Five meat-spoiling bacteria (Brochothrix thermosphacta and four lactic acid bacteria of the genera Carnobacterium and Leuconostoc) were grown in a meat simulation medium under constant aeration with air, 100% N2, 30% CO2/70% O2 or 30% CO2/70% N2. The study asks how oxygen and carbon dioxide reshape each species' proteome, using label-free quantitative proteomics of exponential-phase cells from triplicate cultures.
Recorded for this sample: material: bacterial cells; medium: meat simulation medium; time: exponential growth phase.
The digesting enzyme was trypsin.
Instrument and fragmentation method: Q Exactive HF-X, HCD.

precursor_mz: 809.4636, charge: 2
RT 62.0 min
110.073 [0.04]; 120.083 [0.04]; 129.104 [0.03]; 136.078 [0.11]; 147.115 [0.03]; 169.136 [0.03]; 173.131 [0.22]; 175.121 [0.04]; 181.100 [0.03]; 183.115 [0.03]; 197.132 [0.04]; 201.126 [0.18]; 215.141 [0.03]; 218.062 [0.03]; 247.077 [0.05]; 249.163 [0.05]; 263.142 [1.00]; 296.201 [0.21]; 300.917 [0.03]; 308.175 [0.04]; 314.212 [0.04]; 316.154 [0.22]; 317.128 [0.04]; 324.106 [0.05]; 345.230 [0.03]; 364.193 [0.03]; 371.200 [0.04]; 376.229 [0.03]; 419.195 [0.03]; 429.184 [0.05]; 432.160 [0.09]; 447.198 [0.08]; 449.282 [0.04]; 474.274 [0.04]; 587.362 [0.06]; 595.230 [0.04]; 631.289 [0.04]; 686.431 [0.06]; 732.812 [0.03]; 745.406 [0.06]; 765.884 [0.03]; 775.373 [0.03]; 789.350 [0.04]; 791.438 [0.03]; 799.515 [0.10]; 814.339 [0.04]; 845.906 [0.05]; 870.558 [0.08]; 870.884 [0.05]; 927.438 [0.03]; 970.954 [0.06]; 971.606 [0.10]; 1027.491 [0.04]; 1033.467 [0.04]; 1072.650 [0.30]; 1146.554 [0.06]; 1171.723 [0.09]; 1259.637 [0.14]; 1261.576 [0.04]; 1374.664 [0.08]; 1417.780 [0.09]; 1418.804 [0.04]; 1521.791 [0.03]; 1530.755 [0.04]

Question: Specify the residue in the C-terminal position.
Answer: Arginine [R].

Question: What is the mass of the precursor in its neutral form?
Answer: (m/z − 1.00728) × 2 = 1616.913 Da.

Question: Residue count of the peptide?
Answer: 15 residues long.

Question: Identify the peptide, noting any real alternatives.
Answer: {"TVDMVTTALVLEVAR": "90%"}

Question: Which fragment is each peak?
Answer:
173.131 → a2
175.121 → y1
183.115 → b2-H2O
201.126 → b2
316.154 → b3
345.230 → y3
429.184 → b4-H2O
447.198 → b4
474.274 → y4
587.362 → y5
686.431 → y6
799.515 → y7
870.558 → y8
971.606 → y9
1072.650 → y10
1171.723 → y11
1417.780 → y13